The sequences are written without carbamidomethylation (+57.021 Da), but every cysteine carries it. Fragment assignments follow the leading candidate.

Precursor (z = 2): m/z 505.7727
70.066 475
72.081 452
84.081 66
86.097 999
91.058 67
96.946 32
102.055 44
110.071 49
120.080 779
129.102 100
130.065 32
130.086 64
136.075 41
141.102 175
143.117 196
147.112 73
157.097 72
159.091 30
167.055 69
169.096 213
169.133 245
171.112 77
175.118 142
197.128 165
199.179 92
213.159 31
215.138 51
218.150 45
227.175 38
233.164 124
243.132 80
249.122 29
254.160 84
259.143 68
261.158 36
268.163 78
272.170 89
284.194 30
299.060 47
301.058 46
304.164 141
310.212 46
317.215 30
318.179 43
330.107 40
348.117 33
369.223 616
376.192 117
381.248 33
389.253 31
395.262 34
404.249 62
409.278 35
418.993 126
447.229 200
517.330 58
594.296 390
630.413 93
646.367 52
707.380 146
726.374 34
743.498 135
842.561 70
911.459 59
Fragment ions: [(175.118, "y1"), (376.192, "y4"), (447.229, "y5"), (594.296, "y6"), (707.380, "y7"), (157.097, "b2"), (304.164, "b3"), (129.102, "a2"), (233.164, "int FL-CO"), (261.158, "int FL"), (318.179, "int GFL"), (72.081, "immonium V"), (86.097, "immonium L/I"), (120.080, "immonium F")]
Best match: VGFLFAGSGR [high, 99%]
Molecular formula: C47H71N13O12
Calculated monoisotopic mass: 1009.5345 Da
Intensity explained: 45%
Bond coverage: 6 of 9
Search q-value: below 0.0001
Taxon: Nitrospira moscoviensis
Apparently also in the isolation window: APVLLLSVAK/2 at m/z 505.83, with y1 147.112, b2 169.096, y2 218.150, b3 268.163, y3 317.215, b4 381.248, y4 404.249, y5 517.330, y6 630.413, y7 743.498, y8 842.561

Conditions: In terms of species, the sample is from Nitrospira moscoviensis. Deep discovery proteomics of the nitrite-oxidizing bacterium Nitrospira moscoviensis grown on nitrite in a membrane bioreactor, to confirm expression of a genome-scale metabolic model. A soluble/whole-cell protein digest was split into 8 high pH reversed-phase fractions, and a membrane protein fraction was digested with five protease schemes; each was injected in duplicate. Experimental condition: run type: fraction series; strain: M-1; genome: NZ_CP011801.1; material: cells; medium: NOB mineral salts medium with nitrite; setting: membrane bioreactor, steady state; extract: soluble protein fraction, high pH reversed-phase fractionated; fraction: high pH fraction 8. Enzymatic digestion was performed using trypsin. The experiment used Q Exactive as its mass spectrometer.